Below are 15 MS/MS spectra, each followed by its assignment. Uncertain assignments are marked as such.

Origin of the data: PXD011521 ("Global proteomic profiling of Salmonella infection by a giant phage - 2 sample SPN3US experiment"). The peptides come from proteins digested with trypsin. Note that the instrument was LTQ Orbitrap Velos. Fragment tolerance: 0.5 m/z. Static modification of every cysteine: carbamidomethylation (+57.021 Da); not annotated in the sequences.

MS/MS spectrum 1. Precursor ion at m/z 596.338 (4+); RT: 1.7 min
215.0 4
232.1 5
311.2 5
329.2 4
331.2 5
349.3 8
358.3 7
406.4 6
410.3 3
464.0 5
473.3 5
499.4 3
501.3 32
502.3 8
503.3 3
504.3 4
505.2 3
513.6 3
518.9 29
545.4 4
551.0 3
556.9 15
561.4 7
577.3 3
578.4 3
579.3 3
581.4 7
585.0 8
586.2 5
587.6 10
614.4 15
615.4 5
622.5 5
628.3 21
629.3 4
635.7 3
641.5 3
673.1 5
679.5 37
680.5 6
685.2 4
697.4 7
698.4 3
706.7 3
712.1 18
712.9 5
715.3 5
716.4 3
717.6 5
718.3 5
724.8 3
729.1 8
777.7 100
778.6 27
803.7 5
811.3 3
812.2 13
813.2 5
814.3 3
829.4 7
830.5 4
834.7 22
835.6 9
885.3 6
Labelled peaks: y13++ 679.5 | y14++ 729.1 | y15++ 777.7 | y15+++ 518.9 | y16++ 834.7 | y16+++ 556.9 | y18+++ 628.3 | b2+ 232.1 | b3+ 331.2 | b5+ 501.3 | b6+ 614.4 | b8+ 829.4 | b14-H2O++ or y21-H2O+++ 712.1 | b5+ iso1 502.3 | b6+ iso1 615.4 | b8+ iso1 830.5
Plausible peptides:
  ACVGIITNPVNTTVAIAAEVLKK	highly likely, 90%
Cleavages seen: 8 of 22
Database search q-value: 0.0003

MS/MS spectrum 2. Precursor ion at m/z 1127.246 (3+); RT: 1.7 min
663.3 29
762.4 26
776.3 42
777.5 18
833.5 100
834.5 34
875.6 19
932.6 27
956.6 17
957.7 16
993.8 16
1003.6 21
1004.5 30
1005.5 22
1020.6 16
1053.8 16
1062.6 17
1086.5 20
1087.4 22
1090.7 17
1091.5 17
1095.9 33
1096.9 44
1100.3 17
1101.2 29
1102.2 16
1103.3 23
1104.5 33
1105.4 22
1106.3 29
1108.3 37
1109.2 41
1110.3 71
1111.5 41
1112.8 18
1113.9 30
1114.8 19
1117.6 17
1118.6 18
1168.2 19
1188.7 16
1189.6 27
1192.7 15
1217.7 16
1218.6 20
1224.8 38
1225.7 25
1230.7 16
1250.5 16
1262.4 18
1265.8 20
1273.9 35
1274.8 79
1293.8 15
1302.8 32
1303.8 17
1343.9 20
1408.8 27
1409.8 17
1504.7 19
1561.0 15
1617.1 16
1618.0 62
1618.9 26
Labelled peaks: y7+ 776.3 | y8+ 833.5 | y9+ 932.6 | y10+ 1003.6 | y11+ 1118.6 | y12+ 1189.6 | y21++ 1095.9 | y24++ 1262.4 | b9+ 956.6 | b23++ 1224.8 | b24++ 1273.9 | b25++ 1302.8 | b30++ 1561.0 | b25-H2O++ 1293.8 | y7+ iso1 777.5 | y8+ iso1 834.5
Plausible peptides:
  IYPDAALLVHPESPQSIVEMADAVGSTSQLIK	about even, 45%
  IYPDAAILVHPESPQSIVEMADAVGSTSQLIK	about even, 45%
Mass alone cannot separate the I and L versions.

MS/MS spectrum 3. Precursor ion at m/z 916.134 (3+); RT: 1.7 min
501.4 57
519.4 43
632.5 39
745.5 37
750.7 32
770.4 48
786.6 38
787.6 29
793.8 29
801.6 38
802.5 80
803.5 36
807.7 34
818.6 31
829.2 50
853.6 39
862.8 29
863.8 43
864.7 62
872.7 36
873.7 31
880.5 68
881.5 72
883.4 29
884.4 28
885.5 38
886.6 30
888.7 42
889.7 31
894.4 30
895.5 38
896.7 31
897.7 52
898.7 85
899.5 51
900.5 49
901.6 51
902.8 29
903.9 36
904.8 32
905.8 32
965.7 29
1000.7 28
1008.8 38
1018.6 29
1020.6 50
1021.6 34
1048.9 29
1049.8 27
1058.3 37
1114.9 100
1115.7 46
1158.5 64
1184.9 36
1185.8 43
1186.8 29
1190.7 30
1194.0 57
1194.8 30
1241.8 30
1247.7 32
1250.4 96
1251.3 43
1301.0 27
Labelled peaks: y5+ 519.4 | y6+ 632.5 | y8+ 818.6 | y9+ 905.8 | y10+ 1020.6 | y12+ 1190.7 | y13+ 1247.7 | b7+ 770.4 | b14++ 750.7 | b16++ 807.7 | b20++ 1008.8 | b21++ 1058.3 | b22++ 1114.9 | b23++ 1158.5 | b24++ 1194.0 | b25++ 1250.4 | b26++ 1301.0 | b21-H2O++ 1048.9 | y10+ iso1 1021.6
Plausible peptides:
  SHLMSDVPYGVLLSGGLDSSVISAITK	highly likely, 90%
Cleavages seen: 14 of 26
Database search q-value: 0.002

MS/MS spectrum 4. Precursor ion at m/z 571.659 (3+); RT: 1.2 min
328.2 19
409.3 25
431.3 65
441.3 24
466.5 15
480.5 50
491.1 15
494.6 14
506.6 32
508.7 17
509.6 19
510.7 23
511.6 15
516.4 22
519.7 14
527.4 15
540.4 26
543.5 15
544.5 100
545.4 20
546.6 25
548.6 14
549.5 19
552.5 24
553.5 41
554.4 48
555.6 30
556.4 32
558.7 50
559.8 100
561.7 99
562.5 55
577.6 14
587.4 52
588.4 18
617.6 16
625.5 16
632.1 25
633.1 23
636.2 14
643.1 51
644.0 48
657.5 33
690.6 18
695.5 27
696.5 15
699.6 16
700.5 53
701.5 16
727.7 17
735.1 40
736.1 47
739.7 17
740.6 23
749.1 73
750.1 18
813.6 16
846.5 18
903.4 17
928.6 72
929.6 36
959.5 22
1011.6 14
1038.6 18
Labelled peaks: y4+ 431.3 | y5+ 544.5 | y6+ 657.5 | y10+ 1011.6 | y10++ 506.6 | y13++ 700.5 | y14++ 736.1 | b4-H2O+ 409.3 | y5+ iso1 545.4
Plausible peptides:
  EIALM(ox)KPGSLLINAAR	highly likely, 90%
Cleavages seen: 6 of 15
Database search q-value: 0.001

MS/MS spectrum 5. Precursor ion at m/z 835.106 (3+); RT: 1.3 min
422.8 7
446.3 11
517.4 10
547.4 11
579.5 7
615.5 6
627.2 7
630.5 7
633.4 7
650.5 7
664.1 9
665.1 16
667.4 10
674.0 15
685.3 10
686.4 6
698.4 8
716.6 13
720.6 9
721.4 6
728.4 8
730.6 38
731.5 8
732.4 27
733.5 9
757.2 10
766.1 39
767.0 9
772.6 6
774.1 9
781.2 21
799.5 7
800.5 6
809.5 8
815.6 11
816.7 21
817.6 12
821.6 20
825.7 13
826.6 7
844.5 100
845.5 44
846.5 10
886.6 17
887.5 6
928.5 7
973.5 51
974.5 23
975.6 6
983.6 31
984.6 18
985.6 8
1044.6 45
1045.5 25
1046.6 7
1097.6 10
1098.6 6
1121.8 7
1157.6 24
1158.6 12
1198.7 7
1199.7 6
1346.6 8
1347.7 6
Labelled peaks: y5+ 547.4 | y8+ 844.5 | y8++ 422.8 | y9+ 973.5 | y10+ 1044.6 | y11+ 1157.6 | y11++ 579.5 | y17++ 886.6 | b5+ 633.4 | b6+ 732.4 | b12+ 1346.6 | b12++ 674.0 | b13++ 730.6 | b14++ 766.1 | y19-H2O++ 983.6 | b12-H2O++ 665.1 | b15-H2O++ 821.6 | b6+ iso1 733.5 | y8+ iso1 845.5 | y9+ iso1 974.5 | y10+ iso1 1045.5 | y11+ iso1 1158.6 | b12+ iso1 1347.7
Plausible peptides:
  DKFEIVTPSESILAEPTVSVVDK	highly likely, 90%
Cleavages seen: 7 of 22
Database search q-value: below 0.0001

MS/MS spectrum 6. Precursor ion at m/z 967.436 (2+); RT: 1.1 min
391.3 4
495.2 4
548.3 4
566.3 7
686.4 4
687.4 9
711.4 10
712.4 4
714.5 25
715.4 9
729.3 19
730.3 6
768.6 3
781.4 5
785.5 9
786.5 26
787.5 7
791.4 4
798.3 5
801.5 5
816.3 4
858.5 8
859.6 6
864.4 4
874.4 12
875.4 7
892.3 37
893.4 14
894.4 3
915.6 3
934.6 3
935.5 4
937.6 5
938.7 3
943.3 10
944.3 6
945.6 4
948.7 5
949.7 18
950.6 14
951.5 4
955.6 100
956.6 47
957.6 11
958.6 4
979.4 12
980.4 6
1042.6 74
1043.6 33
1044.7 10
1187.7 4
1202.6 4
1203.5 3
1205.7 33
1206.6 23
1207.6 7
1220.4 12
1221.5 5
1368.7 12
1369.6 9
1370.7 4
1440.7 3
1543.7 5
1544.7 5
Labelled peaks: y3+ 391.3 | y6+ 714.5 | y7+ 801.5 | y8+ 858.5 | y9+ 955.6 | y10+ 1042.6 | y11+ 1205.7 | y12+ 1368.7 | b4+ 495.2 | b5+ 566.3 | b6+ 729.3 | b7+ 892.3 | b8+ 979.4 | b11+ 1220.4 | b14+ 1543.7 | y9-H2O+ 937.6 | y11-H2O+ 1187.7 | b5-H2O+ 548.3 | b7-H2O+ 874.4 | b11-H2O+ 1202.6 | a7+ 864.4 | b6-H2O+ or y13-H2O++ 711.4 | y6+ iso1 715.4 | b6+ iso1 730.3 | b7+ iso1 893.4 | y9-H2O+ iso1 938.7 | y9+ iso1 956.6 | b8+ iso1 980.4 | y10+ iso1 1043.6 | b11-H2O+ iso1 1203.5 | y11+ iso1 1206.6 | b11+ iso1 1221.5 | y12+ iso1 1369.6 | b14+ iso1 1544.7
Plausible peptides:
  TDYDAYYSPGSPLIDTR	almost certain, 99%
Cleavages seen: 9 of 16
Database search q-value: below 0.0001

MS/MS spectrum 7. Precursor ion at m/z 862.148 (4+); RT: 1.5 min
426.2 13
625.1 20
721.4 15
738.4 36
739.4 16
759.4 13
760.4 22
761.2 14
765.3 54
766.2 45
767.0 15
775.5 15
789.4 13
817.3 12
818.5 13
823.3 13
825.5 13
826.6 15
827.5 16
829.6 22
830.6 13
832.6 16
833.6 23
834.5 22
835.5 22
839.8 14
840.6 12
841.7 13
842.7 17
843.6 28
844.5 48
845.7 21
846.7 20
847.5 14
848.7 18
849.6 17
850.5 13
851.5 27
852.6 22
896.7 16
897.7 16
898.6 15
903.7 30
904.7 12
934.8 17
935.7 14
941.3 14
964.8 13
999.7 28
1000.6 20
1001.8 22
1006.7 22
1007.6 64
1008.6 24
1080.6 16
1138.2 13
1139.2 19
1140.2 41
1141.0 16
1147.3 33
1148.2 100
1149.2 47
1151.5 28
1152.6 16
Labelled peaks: y17++ 1007.6 | y20++ 1148.2 | y24+++ 903.7 | b4+ 426.2 | b7+ 738.4 | b8+ 851.5 | b10+ 1080.6 | b11+ 1151.5 | b7-NH3+ 721.4 | b18++ or y25+++ 941.3 | b7+ iso1 739.4 | b11+ iso1 1152.6
Plausible peptides:
  NPDVQALLNDAPALGDYLDDDSREHFSGLCK	highly likely, 90%
Cleavages seen: 6 of 30
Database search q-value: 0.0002

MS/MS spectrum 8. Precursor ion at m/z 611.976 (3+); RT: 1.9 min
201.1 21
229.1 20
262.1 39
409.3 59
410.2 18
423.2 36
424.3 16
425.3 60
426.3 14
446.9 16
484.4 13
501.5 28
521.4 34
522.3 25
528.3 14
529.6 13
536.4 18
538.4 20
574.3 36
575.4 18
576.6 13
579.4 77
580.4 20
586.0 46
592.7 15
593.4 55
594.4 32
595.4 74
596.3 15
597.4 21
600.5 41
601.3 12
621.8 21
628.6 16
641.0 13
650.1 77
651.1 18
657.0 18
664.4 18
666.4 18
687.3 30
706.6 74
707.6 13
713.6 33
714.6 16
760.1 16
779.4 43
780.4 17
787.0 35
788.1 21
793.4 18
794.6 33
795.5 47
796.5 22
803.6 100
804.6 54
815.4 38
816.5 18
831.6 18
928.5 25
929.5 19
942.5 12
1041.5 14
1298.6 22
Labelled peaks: y3+ 409.3 | y6+ 795.5 | y7+ 942.5 | y9++ 593.4 | b8++ 446.9 | b10++ 600.5 | b11++ 657.0 | b12++ 713.6 | b13++ 787.0 | y2+ or a3+ 262.1 | y3+ iso1 410.2 | y6+ iso1 796.5
Plausible peptides:
  AMSLM(ox)VSRFCILFSR	highly likely, 95%
Cleavages seen: 7 of 14
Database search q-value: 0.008

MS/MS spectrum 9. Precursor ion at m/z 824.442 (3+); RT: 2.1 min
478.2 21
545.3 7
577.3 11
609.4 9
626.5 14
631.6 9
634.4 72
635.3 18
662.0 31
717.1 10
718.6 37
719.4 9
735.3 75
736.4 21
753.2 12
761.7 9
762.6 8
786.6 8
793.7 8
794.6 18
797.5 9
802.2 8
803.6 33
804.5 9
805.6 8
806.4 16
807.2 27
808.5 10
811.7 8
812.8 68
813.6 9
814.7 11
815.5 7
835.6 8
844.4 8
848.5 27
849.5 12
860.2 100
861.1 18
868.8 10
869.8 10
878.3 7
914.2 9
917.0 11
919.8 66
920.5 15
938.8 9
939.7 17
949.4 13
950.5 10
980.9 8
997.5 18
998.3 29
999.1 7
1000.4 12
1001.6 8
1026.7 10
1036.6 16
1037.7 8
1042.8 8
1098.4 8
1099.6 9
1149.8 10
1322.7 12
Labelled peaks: y4+ 478.2 | y5+ 577.3 | y6+ 634.4 | y7+ 735.3 | y8+ 848.5 | y9+ 949.4 | y10+ 1036.6 | y14++ 761.7 | b8+ 835.6 | b11++ 626.5 | b12+ 1322.7 | b12++ 662.0 | b13++ 718.6 | b15++ 812.8 | b17++ 919.8 | b15-H2O++ 803.6 | b16-H2O++ 860.2 | y6+ iso1 635.3 | y7+ iso1 736.4 | y8+ iso1 849.5
Plausible peptides:
  LPLTLIALDDWALSTITGVDSEK	highly likely, 90%
Cleavages seen: 11 of 22
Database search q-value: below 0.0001

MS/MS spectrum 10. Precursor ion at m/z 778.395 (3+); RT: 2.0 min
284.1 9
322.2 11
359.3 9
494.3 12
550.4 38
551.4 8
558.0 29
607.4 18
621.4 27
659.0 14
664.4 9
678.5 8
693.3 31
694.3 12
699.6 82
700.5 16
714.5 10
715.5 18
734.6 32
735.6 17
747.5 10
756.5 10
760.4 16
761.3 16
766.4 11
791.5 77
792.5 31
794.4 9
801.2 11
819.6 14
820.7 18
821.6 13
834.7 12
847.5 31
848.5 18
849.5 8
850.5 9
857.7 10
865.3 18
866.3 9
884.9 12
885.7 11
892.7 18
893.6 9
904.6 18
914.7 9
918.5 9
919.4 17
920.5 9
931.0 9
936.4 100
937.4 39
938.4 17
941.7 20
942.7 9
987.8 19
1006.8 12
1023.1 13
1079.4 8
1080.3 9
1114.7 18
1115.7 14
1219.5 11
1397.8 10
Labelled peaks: y2+ 322.2 | y4+ 550.4 | y5+ 621.4 | y6+ 734.6 | y7+ 791.5 | y8+ 904.6 | y10+ 1114.7 | y10++ 558.0 | y13+ 1397.8 | y13++ 699.6 | b5+ 693.3 | b6+ 794.4 | b7+ 865.3 | b8+ 936.4 | b11+ 1219.5 | b12++ 659.0 | b13++ 715.5 | b17++ 892.7 | b19++ 1006.8 | b20++ 1080.3 | b7-H2O+ 847.5 | b8-H2O+ 918.5 | b8-NH3+ 919.4 | a6+ 766.4 | y4+ iso1 551.4 | b5+ iso1 694.3 | y6+ iso1 735.6 | y7+ iso1 792.5 | b7-H2O+ iso1 848.5 | b7+ iso1 866.3 | b8-NH3+ iso1 920.5 | b8+ iso1 937.4 | y10+ iso1 1115.7
Plausible peptides:
  (ac)-M(ox)FENITAAPADPILGLADLFR	almost certain, 99%
Cleavages seen: 13 of 20
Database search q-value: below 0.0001

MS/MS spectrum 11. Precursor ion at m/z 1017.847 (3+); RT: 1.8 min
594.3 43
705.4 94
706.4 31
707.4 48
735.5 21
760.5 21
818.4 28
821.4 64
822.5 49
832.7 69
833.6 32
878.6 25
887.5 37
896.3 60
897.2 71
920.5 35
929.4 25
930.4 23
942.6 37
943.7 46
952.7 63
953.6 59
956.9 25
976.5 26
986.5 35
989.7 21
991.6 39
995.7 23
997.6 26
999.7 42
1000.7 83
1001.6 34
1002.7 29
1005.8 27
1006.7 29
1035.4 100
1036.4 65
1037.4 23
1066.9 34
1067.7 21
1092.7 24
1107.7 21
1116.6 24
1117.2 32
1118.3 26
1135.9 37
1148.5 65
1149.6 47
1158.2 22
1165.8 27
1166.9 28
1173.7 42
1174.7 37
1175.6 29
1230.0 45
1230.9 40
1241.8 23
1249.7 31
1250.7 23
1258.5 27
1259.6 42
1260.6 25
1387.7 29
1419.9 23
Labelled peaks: y5+ 594.3 | y6+ 707.4 | y7+ 821.4 | y8+ 920.5 | y9+ 1035.4 | y10+ 1148.5 | b9+ 991.6 | b11+ 1241.8 | b13++ 735.5 | b16++ 896.3 | b17++ 952.7 | b19++ 1066.9 | b22++ 1230.0 | b23++ 1258.5 | b7-H2O+ 760.5 | y9+ iso1 1036.4 | y10+ iso1 1149.6
Plausible peptides:
  ISLIHVDVNYSDLYTGLIDVNLGDM(ox)QK	highly likely, 90%
Cleavages seen: 11 of 26
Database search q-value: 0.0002

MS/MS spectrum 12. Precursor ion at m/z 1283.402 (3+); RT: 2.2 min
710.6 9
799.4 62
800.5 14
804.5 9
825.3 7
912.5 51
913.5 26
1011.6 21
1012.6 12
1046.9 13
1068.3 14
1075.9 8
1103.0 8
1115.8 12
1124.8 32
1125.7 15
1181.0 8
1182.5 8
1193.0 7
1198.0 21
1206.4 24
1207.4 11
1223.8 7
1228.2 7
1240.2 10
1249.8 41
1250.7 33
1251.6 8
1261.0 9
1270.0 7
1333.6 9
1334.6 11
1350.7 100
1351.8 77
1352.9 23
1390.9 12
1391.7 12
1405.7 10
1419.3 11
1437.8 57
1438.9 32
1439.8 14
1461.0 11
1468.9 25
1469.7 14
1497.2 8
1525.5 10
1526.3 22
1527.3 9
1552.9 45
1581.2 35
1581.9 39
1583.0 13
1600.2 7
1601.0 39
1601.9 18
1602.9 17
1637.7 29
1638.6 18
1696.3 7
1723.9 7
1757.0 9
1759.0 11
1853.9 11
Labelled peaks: y7+ 799.4 | y8+ 912.5 | y9+ 1011.6 | y13+ 1437.8 | y14+ 1601.0 | y16+ 1757.0 | y22++ 1181.0 | y26++ 1390.9 | y30++ 1581.2 | y31++ 1637.7 | b20++ 1046.9 | b23++ 1206.4 | b27++ 1419.3 | b28++ 1468.9 | b29++ 1525.5 | b22-H2O++ 1115.8 | y10+ or b22++ 1124.8 | y23++ or b24++ 1249.8 | y12+ or b13+ 1350.7 | y7+ iso1 800.5 | y8+ iso1 913.5 | y9+ iso1 1012.6 | y13+ iso1 1438.9 | y14+ iso1 1601.9
Plausible peptides:
  TLFNVLGPLINPAHPPLALIGVYSPELVLPIAETLR	highly likely, 90%
Cleavages seen: 10 of 35
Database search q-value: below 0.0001

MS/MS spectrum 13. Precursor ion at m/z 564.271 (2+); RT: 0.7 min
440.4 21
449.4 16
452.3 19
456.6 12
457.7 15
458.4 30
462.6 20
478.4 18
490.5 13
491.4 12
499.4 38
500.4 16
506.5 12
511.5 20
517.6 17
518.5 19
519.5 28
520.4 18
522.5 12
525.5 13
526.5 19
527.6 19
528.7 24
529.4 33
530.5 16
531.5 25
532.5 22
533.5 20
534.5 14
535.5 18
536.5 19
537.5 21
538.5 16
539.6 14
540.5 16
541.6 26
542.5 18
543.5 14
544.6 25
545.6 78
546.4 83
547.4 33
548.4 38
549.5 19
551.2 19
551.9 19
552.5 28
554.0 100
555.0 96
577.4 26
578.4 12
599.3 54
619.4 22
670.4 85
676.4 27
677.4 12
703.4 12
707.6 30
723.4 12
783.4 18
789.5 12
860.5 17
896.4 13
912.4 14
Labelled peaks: y3+ 452.3 | y4+ 599.3 | y5+ 670.4 | y6+ 783.4 | b5+ 458.4 | b6+ 529.4 | b7+ 676.4 | b7+ iso1 677.4
Plausible peptides:
  AGDTLAFNYR	highly likely, 90%
Cleavages seen: 4 of 9
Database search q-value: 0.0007

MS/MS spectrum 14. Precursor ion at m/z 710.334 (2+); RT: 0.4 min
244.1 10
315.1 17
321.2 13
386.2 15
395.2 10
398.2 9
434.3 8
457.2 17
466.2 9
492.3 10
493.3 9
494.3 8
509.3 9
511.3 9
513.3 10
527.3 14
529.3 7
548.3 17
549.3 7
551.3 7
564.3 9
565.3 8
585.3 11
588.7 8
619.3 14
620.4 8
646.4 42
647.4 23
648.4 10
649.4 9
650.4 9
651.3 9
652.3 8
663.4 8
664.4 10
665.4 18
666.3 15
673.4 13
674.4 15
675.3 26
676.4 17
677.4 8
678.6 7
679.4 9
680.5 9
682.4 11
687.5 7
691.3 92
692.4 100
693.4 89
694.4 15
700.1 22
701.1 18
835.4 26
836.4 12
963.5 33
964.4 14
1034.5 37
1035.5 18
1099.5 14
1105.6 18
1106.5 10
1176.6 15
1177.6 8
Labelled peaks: y3+ 321.2 | y4+ 434.3 | y5+ 548.3 | y6+ 619.3 | y8+ 835.4 | y9+ 963.5 | y10+ 1034.5 | y11+ 1105.6 | y12+ 1176.6 | b2+ 244.1 | b3+ 315.1 | b4+ 386.2 | b5+ 457.2 | b6+ 585.3 | b11+ 1099.5 | y5+ iso1 549.3 | y8+ iso1 836.4 | y9+ iso1 964.4 | y10+ iso1 1035.5 | y11+ iso1 1106.5 | y12+ iso1 1177.6
Plausible peptides:
  DQAAAQESANLSSK	about even, 50%
  DQAAAQESANISSK	about even, 50%
Mass alone cannot separate the I and L versions.

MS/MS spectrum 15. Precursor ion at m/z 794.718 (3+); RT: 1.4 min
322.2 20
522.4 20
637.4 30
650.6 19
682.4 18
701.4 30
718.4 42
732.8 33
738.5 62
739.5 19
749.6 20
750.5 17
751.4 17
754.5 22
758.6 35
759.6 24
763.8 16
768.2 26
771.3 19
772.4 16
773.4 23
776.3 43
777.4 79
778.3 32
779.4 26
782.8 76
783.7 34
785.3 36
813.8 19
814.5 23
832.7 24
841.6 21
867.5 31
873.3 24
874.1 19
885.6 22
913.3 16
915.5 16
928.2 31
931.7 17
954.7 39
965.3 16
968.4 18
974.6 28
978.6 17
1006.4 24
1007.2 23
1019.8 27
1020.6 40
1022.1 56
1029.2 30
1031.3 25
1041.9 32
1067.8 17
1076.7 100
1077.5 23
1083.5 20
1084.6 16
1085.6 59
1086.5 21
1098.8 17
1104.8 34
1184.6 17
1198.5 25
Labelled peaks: y2+ 322.2 | y4+ 522.4 | y5+ 637.4 | y6+ 738.5 | y7+ 867.5 | y9+ 1083.5 | y10+ 1184.6 | y15++ 841.6 | y18++ 1029.2 | b6+ 701.4 | b12++ 650.6 | b14++ 758.6 | b18++ 974.6 | b19++ 1031.3 | b20++ 1104.8 | b14-H2O++ 749.6 | b19-H2O++ 1022.1 | y19++ or b10+ 1085.6 | y6+ iso1 739.5 | y9+ iso1 1084.6
Plausible peptides:
  VIIMDEPTDALTDTETDSLFR	highly likely, 90%
Cleavages seen: 11 of 20
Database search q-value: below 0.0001